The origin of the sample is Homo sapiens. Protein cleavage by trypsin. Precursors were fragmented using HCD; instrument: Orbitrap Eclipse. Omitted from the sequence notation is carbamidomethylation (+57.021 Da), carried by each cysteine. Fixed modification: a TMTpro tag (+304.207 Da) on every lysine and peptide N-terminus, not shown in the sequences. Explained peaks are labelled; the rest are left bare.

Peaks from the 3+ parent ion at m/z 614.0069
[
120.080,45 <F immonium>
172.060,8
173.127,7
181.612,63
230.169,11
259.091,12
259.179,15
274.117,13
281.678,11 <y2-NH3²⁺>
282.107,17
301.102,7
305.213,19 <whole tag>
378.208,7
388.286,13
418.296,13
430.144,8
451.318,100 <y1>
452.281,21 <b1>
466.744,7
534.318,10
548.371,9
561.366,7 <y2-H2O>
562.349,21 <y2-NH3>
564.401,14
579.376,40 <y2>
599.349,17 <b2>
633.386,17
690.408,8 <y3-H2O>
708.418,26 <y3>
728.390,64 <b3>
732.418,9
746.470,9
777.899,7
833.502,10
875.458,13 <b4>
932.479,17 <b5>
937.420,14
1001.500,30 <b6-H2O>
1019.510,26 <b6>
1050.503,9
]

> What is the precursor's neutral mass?
Evaluating 3 × (m/z − 1.00728) gives 1838.999 Da.

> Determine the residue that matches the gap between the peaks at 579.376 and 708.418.
The gap amounts to 129.042; the matching residue is glutamate (E) at residue mass 129.043.

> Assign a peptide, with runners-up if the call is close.
FFEFGSLEQK
Certainty: near certain, 99%

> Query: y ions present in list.
y1, y2 and y3.

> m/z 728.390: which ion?
m/z 728.390 is identified as b3, representing the first 3 residues (FFE), charge 1+.

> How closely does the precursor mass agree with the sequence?
Referenced to the computed m/z of 614.0094, the error is -4.1 ppm.